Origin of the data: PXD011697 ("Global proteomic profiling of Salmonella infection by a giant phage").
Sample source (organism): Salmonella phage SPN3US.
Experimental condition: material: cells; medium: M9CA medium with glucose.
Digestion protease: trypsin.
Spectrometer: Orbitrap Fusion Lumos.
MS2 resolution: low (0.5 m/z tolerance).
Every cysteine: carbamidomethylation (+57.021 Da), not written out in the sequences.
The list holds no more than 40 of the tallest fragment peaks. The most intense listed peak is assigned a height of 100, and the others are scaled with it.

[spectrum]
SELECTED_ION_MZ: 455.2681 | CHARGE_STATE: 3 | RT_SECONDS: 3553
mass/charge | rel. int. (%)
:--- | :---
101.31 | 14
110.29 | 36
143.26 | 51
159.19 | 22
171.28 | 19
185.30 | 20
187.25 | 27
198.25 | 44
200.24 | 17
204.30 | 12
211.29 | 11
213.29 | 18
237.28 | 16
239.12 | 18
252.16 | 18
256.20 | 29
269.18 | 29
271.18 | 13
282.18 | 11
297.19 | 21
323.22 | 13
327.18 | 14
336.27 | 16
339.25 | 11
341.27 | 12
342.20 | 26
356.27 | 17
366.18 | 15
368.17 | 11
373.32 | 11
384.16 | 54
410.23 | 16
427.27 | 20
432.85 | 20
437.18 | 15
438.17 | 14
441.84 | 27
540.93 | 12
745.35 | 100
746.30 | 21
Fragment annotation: 745.35: y7, 143.26: a2, 110.29: H immonium, 256.20: a3, 441.84: y8++, 746.30: y7 iso1, 171.28: b2, 327.18: y3-H2O, 540.93: y10++, 373.32: y7++
Proposed peptide: GLIVVHPMTALGR (90%)
Chemical formula: C61H106N18O15S
Calculated monoisotopic mass: 1362.7806 Da
Matched intensity: 36%
Bonds covered: 4 of 12
Measured neutral mass: 1362.782 Da